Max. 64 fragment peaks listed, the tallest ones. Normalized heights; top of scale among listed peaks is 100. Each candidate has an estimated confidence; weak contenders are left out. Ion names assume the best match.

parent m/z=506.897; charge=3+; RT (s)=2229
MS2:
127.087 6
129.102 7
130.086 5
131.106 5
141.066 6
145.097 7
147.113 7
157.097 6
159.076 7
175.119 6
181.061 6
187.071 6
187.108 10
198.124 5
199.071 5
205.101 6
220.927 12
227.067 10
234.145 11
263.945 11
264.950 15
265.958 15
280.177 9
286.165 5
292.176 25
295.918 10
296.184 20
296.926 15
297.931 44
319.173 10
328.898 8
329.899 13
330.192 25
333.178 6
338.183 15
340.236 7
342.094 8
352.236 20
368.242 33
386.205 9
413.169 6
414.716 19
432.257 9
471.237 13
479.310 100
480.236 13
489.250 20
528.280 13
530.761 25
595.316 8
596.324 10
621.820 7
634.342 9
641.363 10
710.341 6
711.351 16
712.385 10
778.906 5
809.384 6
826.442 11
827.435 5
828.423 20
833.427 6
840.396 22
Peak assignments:
530.761 y10^2
828.423 y8
414.716 y8^2
480.236 y9^2
234.145 y2
227.067 b2-H2O
634.342 y6
386.205 y7^2
342.094 b3-H2O
129.102 y1-H2O
147.113 y1
130.086 y1-NH3
Match: EDDVTMGHEATVSK
Probability: 99%
Calculated monoisotopic mass: 1517.6668 Da; Backbone bonds with an ion: 7 of 13; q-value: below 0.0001; Source protein: Iron-sulfur cluster assembly SufBD family protein Rv1461 (Rv1461, P9WFP7)

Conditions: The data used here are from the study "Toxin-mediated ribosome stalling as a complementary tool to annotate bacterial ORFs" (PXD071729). Biological source: Mycobacterium tuberculosis H37Rv. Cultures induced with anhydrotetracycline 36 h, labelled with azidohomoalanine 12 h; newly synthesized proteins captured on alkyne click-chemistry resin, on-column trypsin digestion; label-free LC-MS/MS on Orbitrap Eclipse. Proteins were cut into peptides with trypsin. Instrument used: Orbitrap Eclipse.